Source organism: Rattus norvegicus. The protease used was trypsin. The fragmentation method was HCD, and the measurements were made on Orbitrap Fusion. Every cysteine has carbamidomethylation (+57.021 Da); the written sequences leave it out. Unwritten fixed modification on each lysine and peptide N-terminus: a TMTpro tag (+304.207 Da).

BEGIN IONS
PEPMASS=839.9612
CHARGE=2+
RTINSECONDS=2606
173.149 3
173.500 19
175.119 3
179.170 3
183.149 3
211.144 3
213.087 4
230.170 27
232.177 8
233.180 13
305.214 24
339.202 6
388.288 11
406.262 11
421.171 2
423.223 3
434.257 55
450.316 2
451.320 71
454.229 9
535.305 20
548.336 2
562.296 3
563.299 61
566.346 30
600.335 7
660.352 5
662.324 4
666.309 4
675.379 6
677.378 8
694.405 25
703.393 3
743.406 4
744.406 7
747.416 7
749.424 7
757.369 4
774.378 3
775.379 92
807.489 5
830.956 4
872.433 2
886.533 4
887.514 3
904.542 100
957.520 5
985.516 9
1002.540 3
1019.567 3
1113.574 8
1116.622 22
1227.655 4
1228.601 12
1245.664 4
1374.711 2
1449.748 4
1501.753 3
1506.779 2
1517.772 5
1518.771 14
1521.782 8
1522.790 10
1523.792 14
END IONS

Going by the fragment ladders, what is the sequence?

At charge 2+, a precursor m/z of 839.9612 gives a neutral mass of 1677.908 Da.

The y series goes from the C-terminus, and its starting value is water plus a proton (19.018):
y1 451.320: +432.302 = K(+304.21)
y2 566.346: +115.026 = D
y3 694.405: +128.059 = Q
y4 807.489: +113.084 = L/I
y5 904.542: +97.053 = P
y6 1019.567: +115.025 = D
y7 1116.622: +97.055 = P
y8 1245.664: +129.042 = E
Final y -> MH+: 433.25 = E with the terminal +304.21

b ladder (N-terminus first), start = proton (1.007):
b1 434.257: +433.250 = E with the terminal +304.21
b2 563.299: +129.042 = E
b3 660.352: +97.053 = P
b4 775.379: +115.027 = D
b5 872.433: +97.054 = P
b6 985.516: +113.083 = L/I
b7 1113.574: +128.058 = Q
b8 1228.601: +115.027 = D
Whole peptide (MH+, less water) minus the last b ion: 432.30 = K(+304.21)

Peptide match EEPDPLQDK; calc. mass 1677.907 Da. The ladders do not distinguish L from I.

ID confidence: confident, 99%
Peaks accounted for:
mz,ion
451.32,y1
566.35,y2
694.41,y3
807.49,y4
904.54,y5
1019.57,y6
1116.62,y7
1245.66,y8
434.26,b1
563.30,b2
660.35,b3
775.38,b4
872.43,b5
985.52,b6
1113.57,b7
1228.60,b8
548.34,y2-H2O
677.38,y3-NH3
886.53,y5-H2O
887.51,y5-NH3
1002.54,y6-NH3
1227.66,y8-H2O
757.37,b4-H2O
406.26,a1
535.31,a2
957.52,a6
830.96,precursor-H2O^2
183.15,internal PL-CO
211.14,internal PL
213.09,internal PD
339.20,internal PLQ
423.22,internal PDPL
454.23,internal DPLQ
666.31,internal PDPLQD
305.21,intact tag